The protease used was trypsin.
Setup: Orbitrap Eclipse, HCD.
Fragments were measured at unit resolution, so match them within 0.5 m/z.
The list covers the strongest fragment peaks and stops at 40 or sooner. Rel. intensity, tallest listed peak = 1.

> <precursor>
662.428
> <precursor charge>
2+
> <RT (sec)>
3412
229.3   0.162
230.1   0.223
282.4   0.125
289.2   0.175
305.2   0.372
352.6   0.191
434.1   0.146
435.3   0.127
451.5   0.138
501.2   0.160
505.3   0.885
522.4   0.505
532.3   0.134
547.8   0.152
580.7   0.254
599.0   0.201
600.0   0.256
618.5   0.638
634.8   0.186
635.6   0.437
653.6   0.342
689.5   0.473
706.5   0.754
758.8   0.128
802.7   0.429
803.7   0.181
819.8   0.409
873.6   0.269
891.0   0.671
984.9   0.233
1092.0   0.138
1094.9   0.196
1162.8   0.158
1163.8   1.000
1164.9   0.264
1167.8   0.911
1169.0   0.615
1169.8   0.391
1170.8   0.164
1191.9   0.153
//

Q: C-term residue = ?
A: K = lysine.

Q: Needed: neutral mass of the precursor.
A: 1322.841 Da. Working: subtract the proton mass 1.00728 from the m/z, then multiply by 2.

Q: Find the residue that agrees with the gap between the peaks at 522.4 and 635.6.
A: The spacing comes out at 113.2. That corresponds to leucine or isoleucine (L/I), residue mass 113.1.

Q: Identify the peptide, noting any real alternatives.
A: [TMTpro]-EAIAIAK[TMTpro] [very strong]

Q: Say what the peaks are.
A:
mz,ion
451.5,y1+
522.4,y2+
635.6,y3+
706.5,y4+
819.8,y5+
891.0,y6+
505.3,b2+
618.5,b3+
689.5,b4+
802.7,b5+
873.6,b6+
653.6,parent-H2O++
803.7,b5+ isotope

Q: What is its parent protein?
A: Gem-associated protein 5 (GEMIN5, Q8TEQ6), residues 1006 to 1012.

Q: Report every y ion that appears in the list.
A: y1, y2, y3, y4, y5 and y6.

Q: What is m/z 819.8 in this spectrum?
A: At m/z 819.8 the ion is y5+, which denotes the last 5 residues (IAIAK), charge 1+.